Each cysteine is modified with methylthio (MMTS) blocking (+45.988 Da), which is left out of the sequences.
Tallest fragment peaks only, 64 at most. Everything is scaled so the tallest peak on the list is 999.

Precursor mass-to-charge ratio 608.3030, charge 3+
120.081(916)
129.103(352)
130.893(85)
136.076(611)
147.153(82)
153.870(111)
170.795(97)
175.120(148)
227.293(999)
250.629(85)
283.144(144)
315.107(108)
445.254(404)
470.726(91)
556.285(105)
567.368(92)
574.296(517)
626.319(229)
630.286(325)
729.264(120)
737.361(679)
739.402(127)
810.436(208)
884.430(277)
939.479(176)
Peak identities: 175.12 y1+, 445.25 y4+, 574.30 y5+, 737.36 y6+, 884.43 y7+, 626.32 b7+, 739.40 b8+, 810.44 b9+, 939.48 b10+, 556.29 y5-H2O+, 120.08 imm(F), 136.08 imm(Y)
Rank 1: VPAEAGTLAEFYEAQAR [99%]
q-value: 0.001

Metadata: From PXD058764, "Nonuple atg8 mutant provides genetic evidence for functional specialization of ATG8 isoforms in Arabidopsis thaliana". Material from Arabidopsis thaliana was analysed. Sample details: strain: Col-0; material: seedlings, 7-day-old; extract: streptavidin pull-down of biotinylated proteins, on-bead trypsin digest. The proteins underwent trypsin digestion. Instrument: Orbitrap Exploris 480, HCD.